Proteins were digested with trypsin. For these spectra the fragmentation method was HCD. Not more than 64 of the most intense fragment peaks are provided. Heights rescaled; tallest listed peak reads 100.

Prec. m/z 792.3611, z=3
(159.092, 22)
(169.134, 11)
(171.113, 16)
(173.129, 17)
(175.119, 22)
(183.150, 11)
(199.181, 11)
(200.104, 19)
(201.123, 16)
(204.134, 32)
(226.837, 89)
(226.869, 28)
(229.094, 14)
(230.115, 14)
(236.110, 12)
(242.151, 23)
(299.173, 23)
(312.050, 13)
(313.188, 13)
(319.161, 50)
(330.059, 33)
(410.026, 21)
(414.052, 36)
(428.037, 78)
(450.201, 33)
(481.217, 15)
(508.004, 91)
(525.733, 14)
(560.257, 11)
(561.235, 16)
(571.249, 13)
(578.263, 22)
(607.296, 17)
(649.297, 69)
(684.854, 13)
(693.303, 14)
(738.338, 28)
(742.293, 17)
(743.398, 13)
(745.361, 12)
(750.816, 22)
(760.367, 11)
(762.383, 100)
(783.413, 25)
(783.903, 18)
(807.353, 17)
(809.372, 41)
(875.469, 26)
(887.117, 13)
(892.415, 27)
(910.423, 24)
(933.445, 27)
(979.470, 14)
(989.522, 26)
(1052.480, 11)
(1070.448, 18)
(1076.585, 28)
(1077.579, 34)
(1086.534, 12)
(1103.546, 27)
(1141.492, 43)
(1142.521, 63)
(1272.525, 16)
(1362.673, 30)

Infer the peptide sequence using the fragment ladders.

Precursor neutral mass is 2374.061 Da (m/z 792.3611, charge state 3+).

y ions, from the C-terminus, starting at water plus a proton (19.018):
y2 204.134: +185.116 = possibly G + K
y3 319.161: +115.027 = tentatively D
y4 450.201: +131.040 = M
y5 578.263: +128.062 = Q
y6 649.297: +71.034 = A
y7 762.383: +113.086 = L/I
y8 875.469: +113.086 = L/I
y9 989.522: +114.053 = N
y10 1103.546: +114.024 = N
Final y -> MH+: 1271.52 = an unassigned stretch

b ladder from the N-terminus, baseline proton = 1.007:
b2 200.104: +199.097 = possibly A + Q
b? 607.296: +407.192 = an unassigned stretch
b? 738.338: +131.042 = M
b? 809.372: +71.034 = A
b? 910.423: +101.051 = T
b? 1070.448: +160.025 = C(+57.02)
b? 1141.492: +71.044 = A
b? 1272.525: +131.033 = M

The steps fix <gap 199.097><gap 407.192>MATC[Carbamidomethyl]AMNNLLAQM<gap 115.027><gap 185.116>, where a mass stands for residues that they leave open. L is written for L/I.

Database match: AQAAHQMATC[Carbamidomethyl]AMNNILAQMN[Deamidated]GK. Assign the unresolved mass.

Gap 199.097 -> AQ (199.096)
Gap 407.192 -> AAHQ (407.192)
Gap 115.027 -> N[Deamidated] (115.027)
Gap 185.116 -> GK (185.116)
The peptide's calculated mass is 2374.065 Da.

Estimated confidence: very high
Assigned peaks: 200.104 b2, 204.134 y2, 229.094 int NN, 313.188 int LAQ, 319.161 y3, 450.201 y4, 561.235 y5-NH3, 571.249 b11²⁺, 578.263 y5, 607.296 b6, 649.297 y6, 738.338 b7, 742.293 b14-NH3²⁺, 745.361 y7-NH3, 750.816 b14²⁺, 762.383 y7, 807.353 b15²⁺, 809.372 b8, 875.469 y8, 892.415 b9-H2O, 910.423 b9, 989.522 y9, 1070.448 b10, 1086.534 y10-NH3, 1103.546 y10, 1141.492 b11, 1272.525 b12